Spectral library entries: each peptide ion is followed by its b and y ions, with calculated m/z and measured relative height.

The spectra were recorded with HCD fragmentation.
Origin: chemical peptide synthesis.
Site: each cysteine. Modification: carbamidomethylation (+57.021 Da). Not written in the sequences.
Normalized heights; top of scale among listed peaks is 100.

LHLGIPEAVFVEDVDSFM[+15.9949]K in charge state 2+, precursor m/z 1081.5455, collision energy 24
251.1503 20 b2
364.2343 18 b3
421.2558 20 b4
528.2487 4 y4
534.3398 78 b5
814.8793 7 y14(2+)
857.3710 4 y7
871.4213 4 y15(2+)
930.5407 7 b9
1025.0035 11 y18(2+)
1085.4819 4 y9
1176.6776 4 b11
1232.5504 10 y10
1305.7201 4 b12
1331.6188 5 y11
1628.7512 100 y14
1741.8353 5 y15
1798.8568 9 y16
1911.9408 10 y17

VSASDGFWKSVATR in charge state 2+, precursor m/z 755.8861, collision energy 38
175.1190 60 y1
187.1077 37 b2
258.1448 6 b3
276.1666 13 y2
347.2037 28 y3
446.2722 21 y4
497.7771 8 y8(2+)
526.2878 23 y9(2+)
533.3042 99 y5
627.3173 17 y11(2+)
661.3992 100 y6
662.8359 9 y12(2+)
706.3519 28 y13(2+)
847.4785 99 y7
994.5469 13 y8
1051.5684 76 y9
1166.5953 25 y10
1253.6273 36 y11
1324.6644 16 y12
1411.6964 10 y13

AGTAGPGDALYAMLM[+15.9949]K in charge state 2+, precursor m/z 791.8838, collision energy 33
129.0659 14 b2
147.1128 32 y1
230.1135 88 b3
294.1482 77 y2
301.1506 14 b4
358.1721 29 b5
407.2323 61 y3
455.2249 6 b6
512.2463 4 b7
538.2728 58 y4
609.3099 80 y5
613.3014 91 y11(2+)
627.2733 6 b8
641.8121 43 y12(2+)
677.3307 13 y13(2+)
756.3653 3 y15(2+)
772.3732 100 y6
811.3945 7 b10
885.4573 51 y7
956.4944 43 y8
1045.4949 7 b12
1071.5214 22 y9
1128.5427 33 y10
1225.5956 90 y11
1282.6171 68 y12
1353.6542 10 y13

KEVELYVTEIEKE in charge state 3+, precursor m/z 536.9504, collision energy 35
148.0604 100 y1
203.1026 7 y3(2+)
258.1448 15 b2
276.1554 27 y2
357.2133 5 b3
374.6898 3 y6(2+)
405.1980 21 y3
481.7633 2 b8(2+)
486.2558 7 b4
518.2820 25 y4
599.3399 40 b5
647.3246 12 y5
748.3723 30 y6
762.4033 39 b6
847.4407 7 y7
861.4716 7 b7
962.5193 3 b8

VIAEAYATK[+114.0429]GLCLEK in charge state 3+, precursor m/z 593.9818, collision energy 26
147.1128 5 y1
213.1598 25 b2
276.1554 3 y2
284.1969 3 b3
389.2395 3 y3
413.2395 1 b4
481.2604 3 y7(2+)
531.2849 9 b9(2+)
531.7842 7 y8(2+)
549.2701 6 y4
567.3028 5 y9(2+)
647.3399 1 b6
648.8345 11 y10(2+)
662.3542 2 y5
684.3530 13 y11(2+)
719.3756 21 y6
748.8743 10 y12(2+)
784.3929 100 y13(2+)
840.9349 14 y14(2+)
961.5135 6 y7
1062.5612 10 y8
1133.5983 9 y9
1296.6616 3 y10
1367.6987 1 y11

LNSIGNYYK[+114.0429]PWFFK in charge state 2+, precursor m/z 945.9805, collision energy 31
147.1128 8 y1
228.1343 29 b2
294.1812 17 y2
315.1663 39 b3
428.2504 1 b4
441.2496 17 y3
627.3289 4 y4
646.8268 1 y8(2+)
724.3817 100 y5
732.3589 3 y10(2+)
762.3781 3 b7
788.9010 4 y11(2+)
832.4170 3 y12(2+)
889.4385 3 y13(2+)
966.5196 23 y6
1129.5829 21 y7
1167.5793 6 b9
1292.6462 12 y8
1406.6892 6 y9
1463.7107 27 y10
1576.7947 3 y11

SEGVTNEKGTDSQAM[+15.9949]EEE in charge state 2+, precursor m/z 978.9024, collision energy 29
148.0604 71 y1
274.1034 25 b3
373.1718 14 b4
474.2195 79 b5
553.1810 98 y4
624.2181 54 y5
702.8155 46 b14(2+)
752.2767 12 y6
776.3332 49 b15(2+)
839.3087 30 y7
840.8545 66 b16(2+)
905.3758 43 b17(2+)
1003.4691 14 b10
1118.4960 100 b11
1205.5281 32 b12
1333.5867 67 b13
1404.6238 75 b14
1483.5853 93 y13
1551.6592 30 b15

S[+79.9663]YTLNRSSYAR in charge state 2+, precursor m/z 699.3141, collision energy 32
175.1190 24 y1
246.1561 2 y2
370.1959 2 y6(2+)
409.2194 2 y3
427.2174 6 y7(2+)
483.7594 6 y8(2+)
496.2514 4 y4
534.2833 15 y9(2+)
583.2834 10 y5
615.8149 100 y10(2+)

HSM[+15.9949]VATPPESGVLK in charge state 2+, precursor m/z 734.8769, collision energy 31
147.1128 23 y1
225.0982 46 b2
260.1969 27 y2
359.2653 3 y3
370.6734 3 b7(2+)
372.1336 15 b3
416.2867 4 y4
419.1998 2 b8(2+)
471.2020 19 b4
483.7211 2 b9(2+)
503.3188 18 y5
527.2371 2 b10(2+)
542.2391 17 b5
555.7479 3 b11(2+)
605.2820 3 b12(2+)
632.3614 1 y6
643.2868 46 b6
661.8241 2 b13(2+)
666.3474 3 y13(2+)
729.4141 11 y7
826.4669 100 y8
927.5146 26 y9
966.4349 5 b9
998.5517 29 y10
1053.4669 3 b10
1097.6201 17 y11
1110.4884 12 b11
1209.5569 12 b12
1244.6555 15 y12
1322.6409 4 b13
1331.6875 9 y13